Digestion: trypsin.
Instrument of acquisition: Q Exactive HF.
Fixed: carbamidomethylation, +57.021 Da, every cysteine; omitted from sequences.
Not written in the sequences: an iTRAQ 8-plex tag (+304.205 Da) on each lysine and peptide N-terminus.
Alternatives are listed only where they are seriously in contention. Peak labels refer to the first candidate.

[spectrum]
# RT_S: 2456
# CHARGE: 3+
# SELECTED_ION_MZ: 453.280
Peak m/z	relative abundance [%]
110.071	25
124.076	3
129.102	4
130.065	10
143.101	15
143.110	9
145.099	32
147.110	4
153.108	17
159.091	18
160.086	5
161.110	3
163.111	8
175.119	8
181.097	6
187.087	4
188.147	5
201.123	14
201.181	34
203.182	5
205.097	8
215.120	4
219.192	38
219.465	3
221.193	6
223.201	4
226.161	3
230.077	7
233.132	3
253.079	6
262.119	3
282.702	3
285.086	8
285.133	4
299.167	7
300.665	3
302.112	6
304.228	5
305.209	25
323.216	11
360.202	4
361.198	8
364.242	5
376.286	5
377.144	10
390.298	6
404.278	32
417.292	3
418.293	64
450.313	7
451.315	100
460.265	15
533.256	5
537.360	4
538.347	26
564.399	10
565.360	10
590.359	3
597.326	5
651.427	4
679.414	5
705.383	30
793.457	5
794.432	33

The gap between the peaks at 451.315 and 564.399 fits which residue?
Difference 113.084, in line with leucine or isoleucine (L/I) (residue mass 113.084).

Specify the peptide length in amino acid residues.
Residues: 7.

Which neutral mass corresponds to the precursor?
1356.818 Da, which is the difference m/z − 1.00728 multiplied by 3.

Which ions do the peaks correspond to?
- y1, 451.315
- y1^2, 226.161
- y2, 564.399
- y2^2, 282.702
- y5, 793.457
- b1, 418.293
- b2, 565.360
- b4, 679.414
- b5, 794.432
- a1, 390.298
- a2, 537.360
- internal GGD, 230.077
- internal FGG, 262.119
- internal FGGD, 377.144
- cleaved tag, 305.209

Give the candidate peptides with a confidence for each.
IFGGDIK, fairly high, 90%

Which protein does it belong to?
Protein disulfide-isomerase (C7M84_022855, A0A423U5I3), residues 279 to 285 (shared; other genes: 2).

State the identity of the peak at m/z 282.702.
m/z 282.702, ion y2^2, the last 2 residues (IK), charge 2+.

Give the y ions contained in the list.
y1, y2 and y5.

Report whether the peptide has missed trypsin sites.
No.